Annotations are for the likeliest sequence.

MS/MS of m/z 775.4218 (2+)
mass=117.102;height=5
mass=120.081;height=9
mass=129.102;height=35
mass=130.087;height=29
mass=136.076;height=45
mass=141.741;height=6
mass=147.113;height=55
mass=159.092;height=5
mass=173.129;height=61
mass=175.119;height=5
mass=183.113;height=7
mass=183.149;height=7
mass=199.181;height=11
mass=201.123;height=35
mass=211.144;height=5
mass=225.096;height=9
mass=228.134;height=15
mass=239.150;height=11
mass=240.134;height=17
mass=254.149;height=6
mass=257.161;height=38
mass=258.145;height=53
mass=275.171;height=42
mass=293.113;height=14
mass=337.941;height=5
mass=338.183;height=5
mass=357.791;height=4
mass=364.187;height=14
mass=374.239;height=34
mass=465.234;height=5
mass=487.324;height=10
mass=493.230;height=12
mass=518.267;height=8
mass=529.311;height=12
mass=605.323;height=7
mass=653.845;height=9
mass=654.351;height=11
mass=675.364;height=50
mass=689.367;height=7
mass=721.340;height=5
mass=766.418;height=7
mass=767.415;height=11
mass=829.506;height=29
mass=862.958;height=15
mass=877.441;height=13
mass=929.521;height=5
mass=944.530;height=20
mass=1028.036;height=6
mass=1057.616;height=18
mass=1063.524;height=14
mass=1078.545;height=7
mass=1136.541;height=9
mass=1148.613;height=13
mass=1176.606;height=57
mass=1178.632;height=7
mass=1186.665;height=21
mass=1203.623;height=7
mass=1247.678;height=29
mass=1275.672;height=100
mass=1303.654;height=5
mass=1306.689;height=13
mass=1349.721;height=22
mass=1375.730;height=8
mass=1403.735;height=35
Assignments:
147.113 y1
275.171 y2
374.239 y3
487.324 y4
829.506 y6
944.530 y7
1057.616 y8
529.311 y8^2+
1186.665 y9
1349.721 y10
675.364 y10^2+
201.123 b2
364.187 b3
493.230 b4
721.340 b6
877.441 b7
1063.524 b8
1176.606 b9
1275.672 b10
1403.735 b11
129.102 y1-H2O
130.087 y1-NH3
257.161 y2-H2O
258.145 y2-NH3
183.113 b2-H2O
173.129 a2
465.234 a4
1148.613 a9
1247.678 a10
1375.730 a11
766.418 prec-H2O^2+
228.134 int. VQ
293.113 int. YE
136.076 immonium Y
159.092 immonium W
Top candidate: SLYEIDRWLVQK (confidence 99%)
Modified residues: none
Chemical formula: C72H112N18O20
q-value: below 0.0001
From protein: Karst, isoform E (kst, A8JNJ6)
Protein's organism: Drosophila melanogaster
Residues whose order the peaks leave open: S1-L2

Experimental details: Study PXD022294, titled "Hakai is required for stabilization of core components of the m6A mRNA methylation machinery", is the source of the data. Taxon: Drosophila melanogaster. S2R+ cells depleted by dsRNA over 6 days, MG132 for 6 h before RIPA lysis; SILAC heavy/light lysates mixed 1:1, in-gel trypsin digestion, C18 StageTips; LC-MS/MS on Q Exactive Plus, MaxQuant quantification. Sample details: strain: S2R+; material: cells; genotype: control knockdown (lacZ dsRNA). Digest: trypsin. Acquisition: HCD on Q Exactive Plus.